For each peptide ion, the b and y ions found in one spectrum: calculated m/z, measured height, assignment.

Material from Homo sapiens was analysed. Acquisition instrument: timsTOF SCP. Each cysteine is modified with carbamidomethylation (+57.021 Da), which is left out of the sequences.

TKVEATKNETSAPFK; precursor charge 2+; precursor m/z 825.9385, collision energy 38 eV
329.218 (735) b3,
391.234 (664) y3,
458.261 (748) b4,
462.271 (322) y4,
529.298 (567) b5,
549.303 (477) y5,
630.346 (999) b6,
650.351 (419) y6,
758.441 (419) b7,
893.436 (193) y8,
1021.531 (464) y9,
1122.579 (445) y10,
1189.606 (342) b11,
1260.643 (419) b12

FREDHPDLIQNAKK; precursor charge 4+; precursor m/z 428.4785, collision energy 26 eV
230.648 (999) y4++,
275.208 (312) y2,
346.245 (502) y3,
433.219 (473) b3,
449.196 (644) b7++,
460.288 (279) y4,
465.274 (237) y8++,
505.738 (289) b8++,
548.246 (383) b4,
562.280 (246) b9++,
588.346 (450) y5,
685.305 (402) b5,
701.430 (402) y6,
704.365 (227) y12++,
782.358 (516) b6,
1010.469 (455) b8,
1123.553 (270) b9

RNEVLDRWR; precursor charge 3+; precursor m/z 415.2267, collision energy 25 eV
259.153 (439) y3++,
271.151 (421) b2,
361.198 (624) y2,
400.194 (635) b3,
422.743 (999) y6++,
442.241 (103) b7++,
487.264 (296) y7++,
499.262 (318) b4,
535.281 (385) b8++,
544.286 (350) y8++,
612.346 (221) b5,
632.326 (353) y4,
727.373 (210) b6,
883.474 (203) b7

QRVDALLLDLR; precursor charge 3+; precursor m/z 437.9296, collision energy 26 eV
288.203 (426) y2,
403.230 (597) y3,
499.262 (219) b4,
516.314 (688) y4,
570.299 (573) b5,
629.398 (408) y5,
683.383 (999) b6,
796.468 (79) b7

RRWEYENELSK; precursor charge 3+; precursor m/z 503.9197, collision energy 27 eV
234.145 (649) y2,
313.210 (144) b2,
314.669 (208) b4++,
347.229 (315) y3,
460.722 (307) b6++,
476.271 (107) y4,
517.744 (24) b7++,
582.265 (999) b8++,
590.314 (302) y5,
638.807 (254) b9++,
677.325 (403) y10++,
682.323 (166) b10++,
882.420 (243) y7

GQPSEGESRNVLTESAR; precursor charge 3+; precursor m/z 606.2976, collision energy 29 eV
333.188 (266) y3,
462.231 (171) y4,
499.215 (179) b5,
523.291 (268) y9++,
563.278 (240) y5,
566.807 (342) y10++,
571.265 (342) b11++,
631.328 (207) y11++,
659.839 (194) y12++,
676.362 (151) y6,
724.360 (243) y13++,
767.876 (294) y14++,
775.431 (49) y7,
816.403 (999) y15++

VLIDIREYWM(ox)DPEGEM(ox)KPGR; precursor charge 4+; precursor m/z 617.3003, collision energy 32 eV
302.665 (497) y5++,
329.193 (400) y3,
395.697 (548) y7++,
441.271 (468) b4,
457.288 (634) y4,
508.745 (999) y9++,
566.259 (754) y10++,
733.366 (537) y6,
790.388 (365) y7,
919.430 (120) y8,
956.919 (771) y15++,
1002.562 (297) b8,
1016.483 (405) y9,
1070.975 (582) y17++,
1118.027 (51) b18++,
1131.510 (742) y10

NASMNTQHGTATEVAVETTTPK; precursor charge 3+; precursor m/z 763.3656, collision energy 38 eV
244.166 (450) y2,
273.119 (481) b3,
345.213 (267) y3,
547.309 (643) y5,
557.241 (58) b11++,
607.765 (727) b12++,
672.286 (413) b13++,
676.351 (445) y6,
721.820 (690) b14++,
771.394 (392) y15++,
775.420 (999) y7,
846.457 (361) y8,
884.368 (194) b8,
885.947 (460) y17++,
941.389 (282) b9,
942.969 (638) y18++,
945.525 (52) y9,
1052.005 (528) y20++,
1246.652 (387) y12

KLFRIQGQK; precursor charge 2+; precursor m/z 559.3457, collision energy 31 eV
275.171 (356) y2,
332.193 (811) y3,
545.356 (218) b4,
573.336 (791) y5,
658.440 (999) b5,
729.437 (801) y6,
786.498 (633) b6,
843.520 (435) b7,
876.505 (564) y7,
971.578 (613) b8,
989.589 (406) y8

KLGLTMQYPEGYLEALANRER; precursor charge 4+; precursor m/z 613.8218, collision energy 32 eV
304.162 (786) y2,
617.831 (631) y10++,
644.380 (361) b6,
646.341 (751) y11++,
710.863 (999) y12++,
759.389 (482) y13++,
772.439 (794) b7,
829.464 (829) y7,
935.502 (652) b8,
1162.589 (142) y20++

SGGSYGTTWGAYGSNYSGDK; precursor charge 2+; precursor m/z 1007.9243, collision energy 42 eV
319.161 (425) y3,
406.193 (443) y4,
452.178 (524) b5,
509.199 (999) b6,
569.257 (580) y5,
610.247 (425) b7,
683.299 (562) y6,
711.294 (443) b8,
770.332 (500) y7,
827.353 (506) y8,
897.374 (468) b9,
954.395 (331) b10,
990.416 (643) y9,
1061.453 (125) y10,
1118.475 (281) y11,
1188.496 (281) b12,
1245.517 (312) b13,
1304.554 (269) y12,
1332.549 (312) b14,
1405.602 (818) y13

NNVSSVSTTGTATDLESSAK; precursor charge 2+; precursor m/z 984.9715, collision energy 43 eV
229.093 (489) b2,
305.182 (580) y3,
328.162 (587) b3,
392.214 (468) y4,
415.194 (999) b4,
502.226 (678) b5,
521.257 (454) y5,
601.294 (545) b6,
634.341 (705) y6,
688.326 (503) b7,
749.368 (286) y7,
789.374 (412) b8,
850.415 (356) y8,
890.421 (636) b9,
921.452 (440) y9,
947.443 (280) b10,
1022.500 (349) y10,
1048.491 (447) b11,
1079.521 (405) y11,
1180.569 (300) y12,
1220.575 (335) b13,
1281.617 (461) y13,
1368.649 (356) y14,
1448.686 (63) b15

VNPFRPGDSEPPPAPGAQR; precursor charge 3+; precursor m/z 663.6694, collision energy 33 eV
264.648 (719) y5++,
348.693 (504) y7++,
356.200 (152) b6++,
397.219 (514) y8++,
431.236 (338) y4,
445.746 (999) y9++,
485.741 (500) b9++,
528.289 (433) y5,
598.788 (357) b11++,
599.326 (300) y6,
611.297 (409) y12++,
614.341 (376) b5,
696.379 (661) y7,
766.384 (380) y15++,
793.432 (519) y8,
808.397 (471) b16++,
839.918 (119) y16++,
888.445 (495) y17++,
890.484 (300) y9,
945.466 (380) y18++,
1099.517 (385) b10

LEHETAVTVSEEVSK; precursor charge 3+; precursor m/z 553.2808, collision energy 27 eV
234.145 (362) y2,
333.213 (400) y3,
341.164 (407) b6++,
380.193 (494) b3,
390.698 (445) b7++,
441.222 (358) b8++,
462.256 (241) y4,
509.235 (313) b4,
575.304 (249) y11++,
591.298 (524) y5,
610.283 (392) b5,
663.315 (332) b12++,
678.330 (837) y6,
681.320 (633) b6,
708.354 (320) y13++,
777.399 (698) y7,
780.389 (999) b7,
878.447 (298) y8,
881.436 (264) b8,
980.505 (34) b9